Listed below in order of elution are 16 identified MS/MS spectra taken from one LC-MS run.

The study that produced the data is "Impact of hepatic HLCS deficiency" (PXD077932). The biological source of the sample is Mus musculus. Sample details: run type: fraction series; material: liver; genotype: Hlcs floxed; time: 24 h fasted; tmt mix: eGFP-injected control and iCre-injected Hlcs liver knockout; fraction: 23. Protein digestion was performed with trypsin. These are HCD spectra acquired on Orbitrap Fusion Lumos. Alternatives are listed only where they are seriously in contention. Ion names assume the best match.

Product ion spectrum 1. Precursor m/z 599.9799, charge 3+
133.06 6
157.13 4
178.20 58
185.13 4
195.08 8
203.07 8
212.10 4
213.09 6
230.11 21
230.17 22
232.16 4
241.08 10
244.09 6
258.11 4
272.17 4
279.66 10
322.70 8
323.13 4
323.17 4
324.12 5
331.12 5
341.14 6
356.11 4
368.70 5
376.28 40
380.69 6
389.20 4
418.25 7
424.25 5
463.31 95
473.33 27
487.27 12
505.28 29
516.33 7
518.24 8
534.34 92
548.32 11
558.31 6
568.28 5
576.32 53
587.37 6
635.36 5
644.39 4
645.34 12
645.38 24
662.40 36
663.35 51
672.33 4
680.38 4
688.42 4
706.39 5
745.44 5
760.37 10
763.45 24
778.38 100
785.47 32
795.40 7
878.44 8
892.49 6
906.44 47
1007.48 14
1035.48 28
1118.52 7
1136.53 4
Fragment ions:
376.28: y1 +K(+229.16)
463.31: y2 +S
232.16: y2 2+
534.34: y3 +A
662.40: y4 +Q
763.45: y5 +T
892.49: y6 +E
418.25: b2 +(+229.16)-TS
505.28: b3 +S
576.32: b4 +A
663.35: b5 +S
778.38: b6 +D
906.44: b7 +Q
1035.48: b8 +E
1136.53: b9 +T
516.33: y3-H2O
644.39: y4-H2O
645.38: y4-NH3
322.70: y4-H2O 2+
745.44: y5-H2O
487.27: b3-H2O
558.31: b4-H2O
645.34: b5-H2O
760.37: b6-H2O
1118.52: b9-H2O
548.32: a4
635.36: a5
878.44: a7
1007.48: a8
203.07: internal-SD
212.10: internal-TQ-H2O
230.11: internal-TQ
244.09: internal-DQ
258.11: internal-QE
331.12: internal-SDQ
230.17: whole tag
Proposed peptide: (+229.16)-TSSASDQETQASK(+229.16) (0.99)
Cleavages seen: 11 of 12

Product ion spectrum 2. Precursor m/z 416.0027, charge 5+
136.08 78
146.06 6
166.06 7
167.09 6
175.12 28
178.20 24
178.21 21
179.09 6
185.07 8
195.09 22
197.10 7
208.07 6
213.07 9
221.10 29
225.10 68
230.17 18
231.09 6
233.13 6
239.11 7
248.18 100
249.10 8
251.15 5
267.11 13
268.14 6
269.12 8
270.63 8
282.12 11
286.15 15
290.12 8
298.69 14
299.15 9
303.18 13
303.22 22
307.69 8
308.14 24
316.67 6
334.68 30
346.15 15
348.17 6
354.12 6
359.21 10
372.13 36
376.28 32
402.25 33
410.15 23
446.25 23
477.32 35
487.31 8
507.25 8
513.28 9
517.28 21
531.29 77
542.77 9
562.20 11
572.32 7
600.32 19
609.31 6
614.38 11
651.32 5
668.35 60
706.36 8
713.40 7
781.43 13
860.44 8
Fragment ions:
175.12: y1 +R
303.18: y2 +Q
402.25: y3 +V
531.29: y4 +E
668.35: y5 +H
334.68: y5 2+
781.43: y6 +I
286.15: y2-NH3
513.28: y4-H2O
651.32: y5-NH3
136.08: imm Y
230.17: whole tag
Proposed peptide: (+229.16)-SHM(+15.99)PYTDAM(+15.99)IHEVQR (0.90)
Cleavages seen: 6 of 14

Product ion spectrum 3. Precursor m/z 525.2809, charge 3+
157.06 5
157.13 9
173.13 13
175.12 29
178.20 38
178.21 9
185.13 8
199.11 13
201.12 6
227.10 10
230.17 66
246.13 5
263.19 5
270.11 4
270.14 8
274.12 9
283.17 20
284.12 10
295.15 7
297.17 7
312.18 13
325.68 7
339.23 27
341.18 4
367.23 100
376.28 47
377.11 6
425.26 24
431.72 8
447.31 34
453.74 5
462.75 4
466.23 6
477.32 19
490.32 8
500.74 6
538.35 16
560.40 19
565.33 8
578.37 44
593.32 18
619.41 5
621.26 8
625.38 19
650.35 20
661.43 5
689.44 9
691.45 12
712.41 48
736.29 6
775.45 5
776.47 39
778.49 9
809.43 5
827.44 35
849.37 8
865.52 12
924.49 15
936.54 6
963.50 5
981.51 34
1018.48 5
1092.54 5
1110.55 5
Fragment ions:
175.12: y1 +R
312.18: y2 +H
425.26: y3 +L
538.35: y4 +I
625.38: y5 +S
712.41: y6 +S
827.44: y7 +D
924.49: y8 +P
462.75: y8 2+
981.51: y9 +G
1110.55: y10 +E
367.23: b1 +(+229.16)-H
593.32: b3 +PE
297.17: b3 2+
650.35: b4 +G
325.68: b4 2+
431.72: b6 2+ +PD
295.15: y2-NH3
809.43: y7-H2O
453.74: y8-H2O 2+
963.50: y9-H2O
1092.54: y10-H2O
466.23: b7-H2O 2+
1018.48: b8-H2O
339.23: a1
565.33: a3
173.13: internal-SI-CO
199.11: internal-PE-CO
201.12: internal-SI
227.10: internal-PE
270.11: internal-GPD
284.12: internal-PEG
230.17: whole tag
Proposed peptide: (+229.16)-HPEGPDSSILHR (0.99)
Cleavages seen: 11 of 11

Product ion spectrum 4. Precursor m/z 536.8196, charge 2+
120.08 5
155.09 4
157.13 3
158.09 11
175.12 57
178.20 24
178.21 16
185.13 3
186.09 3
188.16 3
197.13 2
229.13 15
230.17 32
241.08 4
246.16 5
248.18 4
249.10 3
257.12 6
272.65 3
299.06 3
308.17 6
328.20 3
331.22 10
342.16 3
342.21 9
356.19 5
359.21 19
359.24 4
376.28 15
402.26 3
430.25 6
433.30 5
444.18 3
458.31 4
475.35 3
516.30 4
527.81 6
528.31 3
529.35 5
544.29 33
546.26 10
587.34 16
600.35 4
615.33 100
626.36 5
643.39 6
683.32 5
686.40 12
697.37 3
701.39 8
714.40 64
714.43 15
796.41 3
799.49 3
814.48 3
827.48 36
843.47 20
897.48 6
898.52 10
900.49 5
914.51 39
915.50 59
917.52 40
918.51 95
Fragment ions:
175.12: y1 +R
246.16: y2 +A
359.24: y3 +L
458.31: y4 +V
529.35: y5 +A
643.39: y6 +N
359.21: b1 +(+229.16)-E
430.25: b2 +A
544.29: b3 +N
615.33: b4 +A
714.40: b5 +V
827.48: b6 +L
898.52: b7 +A
158.09: y1-NH3
229.13: y2-NH3
342.21: y3-NH3
626.36: y6-NH3
697.37: b5-NH3
331.22: a1
402.26: a2
516.30: a3
587.34: a4
686.40: a5
799.49: a6
527.81: p-H2O 2+
528.31: p-NH3 2+
157.13: internal-LA-CO
185.13: internal-LA
186.09: internal-AN
257.12: internal-ANA
356.19: internal-ANAV
230.17: whole tag
Proposed peptide: (+229.16)-EANAVLAR (0.99)
Cleavages seen: 7 of 7

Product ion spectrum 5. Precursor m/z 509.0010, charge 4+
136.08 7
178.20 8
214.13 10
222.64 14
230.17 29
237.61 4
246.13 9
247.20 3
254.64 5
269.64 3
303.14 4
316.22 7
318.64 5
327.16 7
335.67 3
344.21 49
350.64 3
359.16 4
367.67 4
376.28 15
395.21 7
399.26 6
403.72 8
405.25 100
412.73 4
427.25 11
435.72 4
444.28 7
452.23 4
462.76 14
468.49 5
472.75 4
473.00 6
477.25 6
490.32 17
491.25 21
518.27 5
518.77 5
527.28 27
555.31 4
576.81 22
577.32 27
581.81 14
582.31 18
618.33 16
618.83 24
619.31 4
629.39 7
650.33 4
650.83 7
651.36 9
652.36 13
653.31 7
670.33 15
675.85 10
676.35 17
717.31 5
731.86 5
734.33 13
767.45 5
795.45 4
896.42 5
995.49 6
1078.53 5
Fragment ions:
376.28: y1 +K(+229.16)
490.32: y2 +N
405.25: y4 2+ +YR
462.76: y5 2+ +D
527.28: y6 2+ +E
576.81: y7 2+ +V
650.33: y8 2+ +M(+15.99)
344.21: b1 +(+229.16)-N
491.25: b2 +M(+15.99)
619.31: b3 +Q
734.33: b4 +D
629.39: y3-NH3
518.27: y6-H2O 2+
618.33: y8-CH4SO 2+
427.25: b2-CH4SO
555.31: b3-CH4SO
670.33: b4-CH4SO
717.31: b4-NH3
316.22: a1
136.08: imm Y
230.17: whole tag
518.77: y6-H2O 2+ 13C
577.32: y7 2+ 13C
618.83: y8-CH4SO 2+ 13C
Proposed peptide: (+229.16)-NM(+15.99)QDM(+15.99)VEDYRNK(+229.16) (0.99)
Cleavages seen: 10 of 11

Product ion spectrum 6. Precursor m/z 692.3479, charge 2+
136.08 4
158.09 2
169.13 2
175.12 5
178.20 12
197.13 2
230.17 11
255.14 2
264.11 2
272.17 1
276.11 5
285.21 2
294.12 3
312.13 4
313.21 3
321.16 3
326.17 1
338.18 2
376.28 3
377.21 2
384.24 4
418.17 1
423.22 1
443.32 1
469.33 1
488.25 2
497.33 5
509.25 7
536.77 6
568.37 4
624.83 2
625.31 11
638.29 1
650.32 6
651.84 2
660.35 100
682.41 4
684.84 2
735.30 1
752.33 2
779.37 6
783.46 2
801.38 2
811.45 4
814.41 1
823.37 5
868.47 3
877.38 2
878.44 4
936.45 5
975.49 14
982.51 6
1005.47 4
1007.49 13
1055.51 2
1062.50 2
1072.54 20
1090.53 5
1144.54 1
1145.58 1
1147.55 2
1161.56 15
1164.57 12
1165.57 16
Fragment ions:
175.12: y1 +R
338.18: y2 +Y
509.25: y4 +GN
638.29: y5 +E
752.33: y6 +N
823.37: y7 +A
936.45: y8 +L
1007.49: y9 +A
377.21: b1 +(+229.16)-M(+15.99)
158.09: y1-NH3
321.16: y2-NH3
735.30: y6-NH3
384.24: b2-CH4SO
497.33: b3-CH4SO
568.37: b4-CH4SO
682.41: b5-CH4SO
811.45: b6-CH4SO
868.47: b7-CH4SO
982.51: b8-CH4SO
1145.58: b9-CH4SO
660.35: p-CH4SO 2+
136.08: imm Y
230.17: whole tag
Proposed peptide: (+229.16)-M(+15.99)ALANEGNYR (0.90)
Cleavages seen: 8 of 9

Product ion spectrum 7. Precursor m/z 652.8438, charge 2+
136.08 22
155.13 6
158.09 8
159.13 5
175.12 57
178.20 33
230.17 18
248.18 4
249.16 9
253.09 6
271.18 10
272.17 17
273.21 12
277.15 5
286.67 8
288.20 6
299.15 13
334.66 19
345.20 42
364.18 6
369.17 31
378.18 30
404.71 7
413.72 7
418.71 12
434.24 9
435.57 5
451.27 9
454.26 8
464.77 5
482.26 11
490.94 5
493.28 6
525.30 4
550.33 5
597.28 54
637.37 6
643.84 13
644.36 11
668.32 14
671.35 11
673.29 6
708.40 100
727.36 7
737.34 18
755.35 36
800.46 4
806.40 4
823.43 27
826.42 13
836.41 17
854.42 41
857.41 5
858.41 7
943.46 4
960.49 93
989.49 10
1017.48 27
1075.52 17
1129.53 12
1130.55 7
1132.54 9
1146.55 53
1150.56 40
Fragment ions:
175.12: y1 +R
288.20: y2 +L
451.27: y3 +Y
550.33: y4 +V
637.37: y5 +S
708.40: y6 +A
823.43: y7 +D
960.49: y8 +H
345.20: b1 +(+229.16)-D
482.26: b2 +H
597.28: b3 +D
668.32: b4 +A
334.66: b4 2+
755.35: b5 +S
378.18: b5 2+
854.42: b6 +V
1017.48: b7 +Y
158.09: y1-NH3
271.18: y2-NH3
434.24: y3-NH3
806.40: y7-NH3
943.46: y8-NH3
737.34: b5-H2O
369.17: b5-H2O 2+
836.41: b6-H2O
418.71: b6-H2O 2+
454.26: a2
727.36: a5
826.42: a6
989.49: a7
643.84: p-H2O 2+
249.16: internal-YL-CO
253.09: internal-HD
277.15: internal-YL
136.08: imm Y
230.17: whole tag
Proposed peptide: (+229.16)-DHDASVYLR (0.99)
Cleavages seen: 8 of 8

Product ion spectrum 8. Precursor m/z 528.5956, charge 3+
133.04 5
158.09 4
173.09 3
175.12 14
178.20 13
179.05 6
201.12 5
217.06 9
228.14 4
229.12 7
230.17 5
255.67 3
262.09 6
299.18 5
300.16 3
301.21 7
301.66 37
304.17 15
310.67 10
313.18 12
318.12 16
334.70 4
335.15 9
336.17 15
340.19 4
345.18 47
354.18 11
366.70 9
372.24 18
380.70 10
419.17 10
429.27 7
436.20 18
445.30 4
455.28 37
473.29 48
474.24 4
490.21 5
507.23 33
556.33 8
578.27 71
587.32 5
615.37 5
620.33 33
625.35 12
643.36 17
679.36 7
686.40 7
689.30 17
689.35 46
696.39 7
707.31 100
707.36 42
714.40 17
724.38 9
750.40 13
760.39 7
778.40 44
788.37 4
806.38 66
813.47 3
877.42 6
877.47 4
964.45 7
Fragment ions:
175.12: y1 +R
335.15: y2 +C(+57.02)
436.20: y3 +T
507.23: y4 +A
578.27: y5 +A
707.31: y6 +E
806.38: y7 +V
877.42: y8 +A
964.45: y9 +S
301.21: b1 +(+229.16)-A
372.24: b2 +A
473.29: b3 +T
620.33: b4 +M(+15.99)
707.36: b5 +S
778.40: b6 +A
877.47: b7 +V
158.09: y1-NH3
318.12: y2-NH3
419.17: y3-NH3
490.21: y4-NH3
689.30: y6-H2O
788.37: y7-H2O
455.28: b3-H2O
556.33: b4-CH4SO
643.36: b5-CH4SO
689.35: b5-H2O
714.40: b6-CH4SO
760.39: b6-H2O
813.47: b7-CH4SO
445.30: a3
679.36: a5
750.40: a6
173.09: internal-AT
201.12: internal-VE-CO
229.12: internal-VE
262.09: internal-TC(+57.02)
300.16: internal-AVE
133.04: imm C(cam)
230.17: whole tag
Proposed peptide: (+229.16)-AATM(+15.99)SAVEAATC(+57.02)R (0.99)
Cleavages seen: 12 of 12

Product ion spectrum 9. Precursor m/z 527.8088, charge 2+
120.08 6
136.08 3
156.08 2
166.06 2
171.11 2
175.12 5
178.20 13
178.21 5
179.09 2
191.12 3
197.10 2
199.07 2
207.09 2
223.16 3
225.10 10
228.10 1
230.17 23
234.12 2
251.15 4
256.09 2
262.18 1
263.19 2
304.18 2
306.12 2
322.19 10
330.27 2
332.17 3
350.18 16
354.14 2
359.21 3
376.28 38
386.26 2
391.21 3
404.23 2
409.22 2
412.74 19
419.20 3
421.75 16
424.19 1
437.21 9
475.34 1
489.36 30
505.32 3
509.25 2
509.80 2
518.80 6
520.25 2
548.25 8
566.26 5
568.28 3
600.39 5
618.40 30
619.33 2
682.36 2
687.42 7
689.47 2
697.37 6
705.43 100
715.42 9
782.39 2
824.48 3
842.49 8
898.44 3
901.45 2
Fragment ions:
376.28: y1 +K(+229.16)
489.36: y2 +L
618.40: y3 +E
705.43: y4 +S
842.49: y5 +H
421.75: y5 2+
350.18: b3 +(+42.01)-GLH
437.21: b4 +S
566.26: b5 +E
600.39: y3-H2O
687.42: y4-H2O
824.48: y5-H2O
412.74: y5-H2O 2+
332.17: b3-H2O
419.20: b4-H2O
548.25: b5-H2O
322.19: a3
409.22: a4
518.80: p-H2O 2+
197.10: internal-HS-CO
207.09: internal-HS-H2O
223.16: internal-LH-CO
225.10: internal-HS
251.15: internal-LH
354.14: internal-HSE
230.17: whole tag
Proposed peptide: (+42.01)-GLHSELK(+229.16) (0.99)
Cleavages seen: 5 of 6

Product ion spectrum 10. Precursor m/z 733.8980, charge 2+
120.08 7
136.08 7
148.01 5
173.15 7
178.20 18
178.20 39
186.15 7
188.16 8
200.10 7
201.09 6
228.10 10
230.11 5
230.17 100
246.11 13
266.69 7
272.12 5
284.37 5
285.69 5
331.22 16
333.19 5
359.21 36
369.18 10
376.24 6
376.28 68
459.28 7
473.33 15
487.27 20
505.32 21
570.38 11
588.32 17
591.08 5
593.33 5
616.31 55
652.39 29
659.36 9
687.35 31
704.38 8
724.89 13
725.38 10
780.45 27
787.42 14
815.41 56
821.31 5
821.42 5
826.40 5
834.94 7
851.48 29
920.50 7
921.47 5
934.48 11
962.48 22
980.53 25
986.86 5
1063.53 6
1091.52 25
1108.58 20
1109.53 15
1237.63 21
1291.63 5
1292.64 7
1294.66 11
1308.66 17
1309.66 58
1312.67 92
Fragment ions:
376.28: y1 +K(+229.16)
505.32: y2 +E
652.39: y3 +F
780.45: y4 +Q
851.48: y5 +A
980.53: y6 +E
1108.58: y7 +Q
359.21: b1 +(+229.16)-E
487.27: b2 +Q
616.31: b3 +E
687.35: b4 +A
815.41: b5 +Q
962.48: b6 +F
1091.52: b7 +E
331.22: a1
459.28: a2
588.32: a3
659.36: a4
787.42: a5
934.48: a6
1063.53: a7
724.89: p-H2O 2+
725.38: p-NH3 2+
200.10: internal-AQ
201.09: internal-EA
120.08: imm F
230.17: whole tag
Proposed peptide: (+229.16)-EQEAQFEK(+229.16) (0.99)
Cleavages seen: 7 of 7

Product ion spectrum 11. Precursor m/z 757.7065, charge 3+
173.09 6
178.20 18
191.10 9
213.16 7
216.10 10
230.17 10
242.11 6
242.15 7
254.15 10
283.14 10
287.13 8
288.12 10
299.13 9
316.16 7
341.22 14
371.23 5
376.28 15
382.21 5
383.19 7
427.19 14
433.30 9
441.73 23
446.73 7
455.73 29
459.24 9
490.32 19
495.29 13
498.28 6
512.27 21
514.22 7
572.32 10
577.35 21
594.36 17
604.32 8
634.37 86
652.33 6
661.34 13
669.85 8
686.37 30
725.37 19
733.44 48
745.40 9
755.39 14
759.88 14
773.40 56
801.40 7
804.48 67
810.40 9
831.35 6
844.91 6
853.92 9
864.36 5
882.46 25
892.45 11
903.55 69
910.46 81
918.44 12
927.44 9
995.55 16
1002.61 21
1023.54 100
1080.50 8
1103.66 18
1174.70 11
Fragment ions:
191.10: y2 +TA
459.24: b2 +(+229.16)-DN
572.32: b3 +L
686.37: b4 +N
773.40: b5 +S
910.46: b6 +H
455.73: b6 2+
1023.54: b7 +L
512.27: b7 2+
604.32: b9 2+ +PS
661.34: b10 2+ +N
725.37: b11 2+ +Q
927.44: b15 2+
173.09: y2-H2O
287.13: y3-H2O
288.12: y3-NH3
755.39: b5-H2O
892.45: b6-H2O
446.73: b6-H2O 2+
652.33: b10-H2O 2+
759.88: b12-H2O 2+
810.40: b13-H2O 2+
853.92: b14-H2O 2+
918.44: b15-H2O 2+
745.40: a5
882.46: a6
995.55: a7
216.10: internal-QS
299.13: internal-PSN
427.19: internal-PSNQ
514.22: internal-PSNQS
230.17: whole tag
Proposed peptide: (+229.16)-DNLNSHLPSNQSTSELNTA (0.99)
Cleavages seen: 11 of 18

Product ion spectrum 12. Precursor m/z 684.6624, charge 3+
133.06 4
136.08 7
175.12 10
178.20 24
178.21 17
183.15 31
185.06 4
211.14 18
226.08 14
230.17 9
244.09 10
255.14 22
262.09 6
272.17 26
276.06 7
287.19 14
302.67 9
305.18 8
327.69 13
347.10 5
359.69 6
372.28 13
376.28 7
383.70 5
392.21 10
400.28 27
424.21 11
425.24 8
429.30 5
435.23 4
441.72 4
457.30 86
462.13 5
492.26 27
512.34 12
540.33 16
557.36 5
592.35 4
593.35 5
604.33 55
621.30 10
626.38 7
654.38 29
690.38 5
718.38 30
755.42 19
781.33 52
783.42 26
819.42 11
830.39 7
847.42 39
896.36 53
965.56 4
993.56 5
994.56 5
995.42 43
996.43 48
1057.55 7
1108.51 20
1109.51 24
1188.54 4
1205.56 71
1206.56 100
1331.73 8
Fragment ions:
175.12: y1 +R
272.17: y2 +P
435.23: y3 +Y
492.26: y4 +G
621.30: y5 +E
781.33: y6 +C(+57.02)
896.36: y7 +D
995.42: y8 +V
1108.51: y9 +L
1205.56: y10 +P
287.19: b1 +(+229.16)-G
400.28: b2 +I
457.30: b3 +G
604.33: b4 +M(+15.99)
718.38: b5 +N
847.42: b6 +E
1057.55: b8 +PL
255.14: y2-NH3
1188.54: y10-NH3
540.33: b4-CH4SO
654.38: b5-CH4SO
783.42: b6-CH4SO
830.39: b6-NH3
993.56: b8-CH4SO
372.28: a2
429.30: a3
690.38: a5
819.42: a6
183.15: internal-PL-CO
211.14: internal-PL
226.08: internal-NE-H2O
244.09: internal-NE
262.09: internal-M(+15.99)N
276.06: internal-DC(+57.02)
347.10: internal-C(+57.02)EG
425.24: internal-PLVD
462.13: internal-DC(+57.02)EG
136.08: imm Y
230.17: whole tag
994.56: b8-CH4SO 13C
996.43: y8 13C
1109.51: y9 13C
1206.56: y10 13C
Proposed peptide: (+229.16)-GIGM(+15.99)NEPLVDC(+57.02)EGYPR (0.99)
Cleavages seen: 15 of 15

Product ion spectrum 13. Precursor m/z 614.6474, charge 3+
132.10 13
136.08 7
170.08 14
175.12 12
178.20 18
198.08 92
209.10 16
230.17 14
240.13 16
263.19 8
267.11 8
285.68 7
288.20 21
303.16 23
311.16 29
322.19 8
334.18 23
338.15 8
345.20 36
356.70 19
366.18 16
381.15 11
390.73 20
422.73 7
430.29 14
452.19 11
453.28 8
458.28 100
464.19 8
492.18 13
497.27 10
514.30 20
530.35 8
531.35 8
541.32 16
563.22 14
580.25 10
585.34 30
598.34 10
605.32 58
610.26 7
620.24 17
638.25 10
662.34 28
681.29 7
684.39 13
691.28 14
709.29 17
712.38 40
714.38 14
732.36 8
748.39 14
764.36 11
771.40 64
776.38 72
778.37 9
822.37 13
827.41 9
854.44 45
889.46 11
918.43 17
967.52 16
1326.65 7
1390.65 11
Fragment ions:
132.10: y1 +I
453.28: y4 +HAI
345.20: b1 +(+229.16)-D
458.28: b2 +L
605.32: b3 +M(+15.99)
662.34: b4 +G
776.38: b5 +N
889.46: b6 +I
541.32: b3-CH4SO
598.34: b4-CH4SO
712.38: b5-CH4SO
430.29: a2
748.39: a5
322.19: internal-HAI
338.15: internal-EHA
381.15: internal-NEH
452.19: internal-NEHA
230.17: whole tag
Proposed peptide: (+229.16)-DLM(+15.99)GNIEQNEHAII (0.99)
Cleavages seen: 8 of 13

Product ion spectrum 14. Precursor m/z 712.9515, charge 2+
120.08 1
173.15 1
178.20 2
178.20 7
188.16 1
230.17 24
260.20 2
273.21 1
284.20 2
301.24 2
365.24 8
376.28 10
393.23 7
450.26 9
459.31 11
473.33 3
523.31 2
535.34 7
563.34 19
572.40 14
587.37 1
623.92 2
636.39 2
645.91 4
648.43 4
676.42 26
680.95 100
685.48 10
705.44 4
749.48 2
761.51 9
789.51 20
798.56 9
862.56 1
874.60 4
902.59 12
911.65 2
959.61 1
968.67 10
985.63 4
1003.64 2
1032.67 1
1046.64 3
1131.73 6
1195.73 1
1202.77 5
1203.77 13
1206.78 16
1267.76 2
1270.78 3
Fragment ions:
376.28: y1 +K(+229.16)
523.31: y2 +M(+15.99)
636.39: y3 +L
749.48: y4 +I
862.56: y5 +L
1032.67: y7 +GL
393.23: b1 +(+229.16)-Y
450.26: b2 +G
563.34: b3 +L
676.42: b4 +L
789.51: b5 +I
902.59: b6 +L
459.31: y2-CH4SO
572.40: y3-CH4SO
685.48: y4-CH4SO
798.56: y5-CH4SO
911.65: y6-CH4SO
968.67: y7-CH4SO
985.63: b7-CH4SO
365.24: a1
535.34: a3
648.43: a4
761.51: a5
874.60: a6
680.95: p-CH4SO 2+
284.20: internal-GLL
230.17: whole tag
Proposed peptide: (+229.16)-YGLLILM(+15.99)K(+229.16) (0.99)
Cleavages seen: 7 of 7

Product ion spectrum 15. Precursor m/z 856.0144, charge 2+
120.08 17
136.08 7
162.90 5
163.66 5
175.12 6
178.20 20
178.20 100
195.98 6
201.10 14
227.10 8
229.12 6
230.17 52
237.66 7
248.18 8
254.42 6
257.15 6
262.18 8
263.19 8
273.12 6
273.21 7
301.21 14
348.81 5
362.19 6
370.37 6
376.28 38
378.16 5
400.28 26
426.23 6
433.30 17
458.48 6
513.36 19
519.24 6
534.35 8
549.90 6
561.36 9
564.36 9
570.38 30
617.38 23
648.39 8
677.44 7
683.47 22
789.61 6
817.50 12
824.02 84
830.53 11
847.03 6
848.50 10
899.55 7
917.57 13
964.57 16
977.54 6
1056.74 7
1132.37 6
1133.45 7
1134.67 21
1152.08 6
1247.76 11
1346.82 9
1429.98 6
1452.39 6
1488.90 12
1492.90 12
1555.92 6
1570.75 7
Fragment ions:
376.28: y1 +K(+229.16)
433.30: y2 +G
534.35: y3 +T
301.21: b1 +(+229.16)-A
400.28: b2 +V
513.36: b3 +L
570.38: b4 +G
683.47: b5 +I
830.53: b6 +F
917.57: b7 +S
617.38: y4-CH4SO
817.50: y6-CH4SO
964.57: y7-CH4SO
1134.67: y9-CH4SO
1247.76: y10-CH4SO
1346.82: y11-CH4SO
899.55: b7-H2O
273.21: a1
824.02: p-CH4SO 2+
120.08: imm F
230.17: whole tag
Proposed peptide: (+229.16)-AVLGIFSLM(+15.99)TGK(+229.16) (0.99)
Cleavages seen: 10 of 11
Probably co-isolated: (+229.16)-FLASVSTVLTSK(+229.16)/2 at m/z 856.02, with b3 561.36, y3 564.36, b4 648.39, y4 677.44

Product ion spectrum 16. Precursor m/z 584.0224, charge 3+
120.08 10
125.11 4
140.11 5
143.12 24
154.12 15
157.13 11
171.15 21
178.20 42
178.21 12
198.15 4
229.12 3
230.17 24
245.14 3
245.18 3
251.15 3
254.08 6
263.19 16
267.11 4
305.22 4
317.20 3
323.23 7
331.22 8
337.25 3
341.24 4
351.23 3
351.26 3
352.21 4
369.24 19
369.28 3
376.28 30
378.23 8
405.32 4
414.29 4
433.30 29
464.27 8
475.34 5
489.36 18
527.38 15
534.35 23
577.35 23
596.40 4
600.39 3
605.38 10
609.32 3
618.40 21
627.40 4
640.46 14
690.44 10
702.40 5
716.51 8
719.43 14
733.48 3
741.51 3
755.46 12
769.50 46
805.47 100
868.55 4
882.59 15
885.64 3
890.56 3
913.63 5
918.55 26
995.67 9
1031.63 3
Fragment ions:
376.28: y1 +K(+229.16)
433.30: y2 +G
534.35: y3 +T
605.38: y4 +A
719.43: y5 +N
317.20: b1 +(+229.16)-S
464.27: b2 +F
577.35: b3 +L
690.44: b4 +L
805.47: b5 +D
918.55: b6 +L
1031.63: b7 +L
702.40: y5-NH3
890.56: a6
120.08: imm F
230.17: whole tag
Proposed peptide: (+229.16)-SFLLDLLNATGK(+229.16) (0.99)
Cleavages seen: 11 of 11